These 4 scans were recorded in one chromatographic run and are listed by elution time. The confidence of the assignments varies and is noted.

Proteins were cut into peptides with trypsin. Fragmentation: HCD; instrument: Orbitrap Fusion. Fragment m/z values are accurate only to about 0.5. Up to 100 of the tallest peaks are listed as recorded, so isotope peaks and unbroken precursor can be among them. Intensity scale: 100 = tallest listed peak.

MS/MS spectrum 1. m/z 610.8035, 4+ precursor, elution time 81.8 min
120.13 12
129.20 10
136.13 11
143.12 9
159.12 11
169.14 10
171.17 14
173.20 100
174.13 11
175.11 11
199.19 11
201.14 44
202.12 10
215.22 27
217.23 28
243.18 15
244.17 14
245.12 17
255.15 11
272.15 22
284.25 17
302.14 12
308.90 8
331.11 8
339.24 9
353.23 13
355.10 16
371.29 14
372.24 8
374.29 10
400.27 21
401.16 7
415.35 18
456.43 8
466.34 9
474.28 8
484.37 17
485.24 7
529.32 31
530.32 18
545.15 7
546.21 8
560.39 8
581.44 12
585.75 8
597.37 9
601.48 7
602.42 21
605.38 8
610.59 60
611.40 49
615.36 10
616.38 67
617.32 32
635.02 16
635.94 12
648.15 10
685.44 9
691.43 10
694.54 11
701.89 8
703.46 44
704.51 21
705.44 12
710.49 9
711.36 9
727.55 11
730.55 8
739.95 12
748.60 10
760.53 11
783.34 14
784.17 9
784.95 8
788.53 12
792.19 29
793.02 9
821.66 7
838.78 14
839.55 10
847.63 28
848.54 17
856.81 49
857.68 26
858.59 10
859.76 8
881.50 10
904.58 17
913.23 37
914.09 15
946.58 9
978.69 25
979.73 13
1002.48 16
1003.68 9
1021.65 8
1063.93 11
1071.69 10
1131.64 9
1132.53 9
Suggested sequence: SIIGLMIESNIHEGNQSSEQPR selected as M+1
Reliability: 0.65
Lower-ranked matches: SIIGLMIESN[+0.9840]IHEGNQSSEQPR (0.20)
Matched peaks for the first candidate: y1+ = 175.11 | y2+ = 272.15 | y3+ = 400.27 | y4+ = 529.32 | y5+ = 616.38 | y5++ = 308.90 | y6+ = 703.46 | y9+ = 1002.48 | y10+ = 1131.64 | y11++ = 635.02 | y12++ = 691.43 | y13++ = 748.60 | y14++ = 792.19 | y15++ = 856.81 | y16++ = 913.23 | y17++ = 978.69 | b2+ = 201.14 | b4+ = 371.29 | b5+ = 484.37 | b6+ = 615.36 | y2-NH3+ = 255.15 | b4-H2O+ = 353.23 | b5-H2O+ = 466.34 | b6-H2O+ = 597.37 | a2+ = 173.20 | a5+ = 456.43 | b7-H2O+ or b13-H2O++ = 710.49 | y3+ isotope = 401.16 | b5+ isotope = 485.24 | y5+ isotope = 617.32 | y6+ isotope = 704.51 | y9+ isotope = 1003.68

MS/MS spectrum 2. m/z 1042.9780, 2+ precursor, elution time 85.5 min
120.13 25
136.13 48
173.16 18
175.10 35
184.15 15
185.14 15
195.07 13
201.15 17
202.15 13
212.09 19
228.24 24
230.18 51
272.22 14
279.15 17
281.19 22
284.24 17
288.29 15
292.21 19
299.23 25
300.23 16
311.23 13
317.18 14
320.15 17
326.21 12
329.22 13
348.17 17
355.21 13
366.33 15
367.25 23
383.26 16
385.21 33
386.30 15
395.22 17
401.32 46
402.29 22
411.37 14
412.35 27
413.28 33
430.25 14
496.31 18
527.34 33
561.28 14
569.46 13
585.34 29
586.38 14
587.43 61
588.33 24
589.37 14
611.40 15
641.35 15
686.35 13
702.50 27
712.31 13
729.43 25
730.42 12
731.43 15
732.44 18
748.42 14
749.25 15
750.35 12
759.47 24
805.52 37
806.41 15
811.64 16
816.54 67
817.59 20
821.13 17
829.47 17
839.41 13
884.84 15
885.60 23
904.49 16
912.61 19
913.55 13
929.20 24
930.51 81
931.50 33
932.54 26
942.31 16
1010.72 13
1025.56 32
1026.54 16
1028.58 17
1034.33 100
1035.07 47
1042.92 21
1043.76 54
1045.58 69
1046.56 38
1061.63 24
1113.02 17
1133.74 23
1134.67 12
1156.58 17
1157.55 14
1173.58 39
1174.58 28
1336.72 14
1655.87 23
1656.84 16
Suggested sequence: QTSLN[+0.9840]GFYQDNGGDADLLR
Reliability: 0.98
Formula: C88H133N25O34; Explained intensity: 51%
Matched peaks: y1+ = 175.10 | y2+ = 288.29 | y3+ = 401.32 | y5+ = 587.43 | y6+ = 702.50 | y7+ = 759.47 | y8+ = 816.54 | y9+ = 930.51 | y10+ = 1045.58 | y11+ = 1173.58 | y12+ = 1336.72 | y15+ = 1655.87 | b2+ = 230.18 | b3+ = 317.18 | b4+ = 430.25 | y3-H2O+ = 383.26 | y11-NH3+ = 1156.58 | b2-H2O+ = 212.09 | b3-H2O+ = 299.23 | b4-H2O+ = 412.35 | b4-NH3+ = 413.28 | b5-H2O+ = 527.34 | b6-NH3+ = 585.34 | b7-H2O+ = 731.43 | b7-NH3+ = 732.44 | b8+ or y9-H2O+ = 912.61 | precursor-H2O++ = 1034.33 | Imm-F = 120.13 | Imm-Y = 136.13 | b6-NH3+ isotope = 586.38 | y5+ isotope = 588.33 | y8+ isotope = 817.59 | y9+ isotope = 931.50 | y10+ isotope = 1046.56 | y11-NH3+ isotope = 1157.55 | y11+ isotope = 1174.58 | y15+ isotope = 1656.84

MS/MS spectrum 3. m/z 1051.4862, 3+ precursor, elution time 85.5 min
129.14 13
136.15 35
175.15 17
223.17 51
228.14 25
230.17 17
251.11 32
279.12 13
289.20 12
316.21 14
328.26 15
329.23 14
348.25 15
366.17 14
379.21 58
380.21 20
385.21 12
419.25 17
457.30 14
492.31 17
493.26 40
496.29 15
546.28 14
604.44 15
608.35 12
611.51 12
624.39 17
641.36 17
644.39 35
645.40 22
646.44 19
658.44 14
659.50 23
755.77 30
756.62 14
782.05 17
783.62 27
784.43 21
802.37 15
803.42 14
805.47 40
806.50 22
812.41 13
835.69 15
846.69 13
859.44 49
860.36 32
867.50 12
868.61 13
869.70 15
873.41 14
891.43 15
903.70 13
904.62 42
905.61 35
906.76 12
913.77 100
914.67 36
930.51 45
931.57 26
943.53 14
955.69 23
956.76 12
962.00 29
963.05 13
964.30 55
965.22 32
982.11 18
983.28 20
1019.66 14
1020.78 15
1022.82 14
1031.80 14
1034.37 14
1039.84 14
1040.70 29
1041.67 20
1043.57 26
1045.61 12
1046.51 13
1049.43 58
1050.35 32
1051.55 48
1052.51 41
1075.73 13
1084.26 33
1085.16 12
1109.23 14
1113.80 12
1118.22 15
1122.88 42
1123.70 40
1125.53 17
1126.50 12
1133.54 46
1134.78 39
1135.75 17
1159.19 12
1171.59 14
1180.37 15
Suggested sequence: SYQLTAEDFGLTPYHQ[+0.9840]EQLAGGTPEENR
Reliability: 0.75
Lower-ranked matches: SYQLTAEDFGLTPYHQEQ[+0.9840]LAGGTPEENR (0.10)
The fragments leave the site open.
Matched peaks for the first candidate: y1+ = 175.15 | y2+ = 289.20 | y5+ = 644.39 | y7+ = 802.37 | y8+ = 859.44 | y9+ = 930.51 | y10+ = 1043.57 | y11+ = 1171.59 | y16++ = 913.77 | y17++ = 964.30 | y19++ = 1049.43 | y20++ = 1122.88 | b2+ = 251.11 | b3+ = 379.21 | b4+ = 492.31 | b8-NH3+ = 891.43 | a2+ = 223.17 | precursor-H2O+++ = 1045.61 | Imm-Y = 136.15 | b3+ isotope = 380.21 | y8+ isotope = 860.36 | y9+ isotope = 931.57

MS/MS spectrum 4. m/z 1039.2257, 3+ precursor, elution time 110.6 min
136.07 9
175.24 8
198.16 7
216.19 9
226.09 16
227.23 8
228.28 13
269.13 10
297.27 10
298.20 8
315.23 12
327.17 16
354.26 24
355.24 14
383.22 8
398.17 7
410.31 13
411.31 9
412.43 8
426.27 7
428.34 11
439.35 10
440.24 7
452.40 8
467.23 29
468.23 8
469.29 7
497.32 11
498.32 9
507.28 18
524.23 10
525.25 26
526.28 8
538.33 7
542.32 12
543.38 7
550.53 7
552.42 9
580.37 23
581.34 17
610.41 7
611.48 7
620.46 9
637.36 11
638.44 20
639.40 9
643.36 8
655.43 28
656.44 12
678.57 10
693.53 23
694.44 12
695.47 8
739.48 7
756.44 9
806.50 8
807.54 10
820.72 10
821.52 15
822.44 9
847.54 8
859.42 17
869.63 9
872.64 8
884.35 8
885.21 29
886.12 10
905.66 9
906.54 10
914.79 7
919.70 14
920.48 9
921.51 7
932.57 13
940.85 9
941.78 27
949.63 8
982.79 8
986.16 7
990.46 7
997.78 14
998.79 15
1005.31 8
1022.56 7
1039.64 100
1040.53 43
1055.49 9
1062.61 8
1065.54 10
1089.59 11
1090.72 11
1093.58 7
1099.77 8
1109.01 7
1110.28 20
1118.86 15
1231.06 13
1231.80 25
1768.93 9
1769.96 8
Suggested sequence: GGTVLNIPQQLILPDTVHEGIVIN[+0.9840]SAEMR
Reliability: 0.70
Lower-ranked matches: GGTVLNIPQQLILPDTVHEGIVINSAEMR selected as M+1 (0.10)
Matched peaks for the first candidate: y1+ = 175.24 | y7+ = 821.52 | y10+ = 1090.72 | y11++ = 610.41 | y16+ = 1768.93 | y16++ = 885.21 | y17++ = 941.78 | y20++ = 1118.86 | y22++ = 1231.06 | b3+ = 216.19 | b4+ = 315.23 | b5+ = 428.34 | b6+ = 542.32 | b7+ = 655.43 | b3-H2O+ = 198.16 | b10-H2O+ = 990.46 | a11+ = 1093.58 | y5++ or b4-H2O+ = 297.27 | b7+ isotope = 656.44 | y7+ isotope = 822.44 | y16+ isotope = 1769.96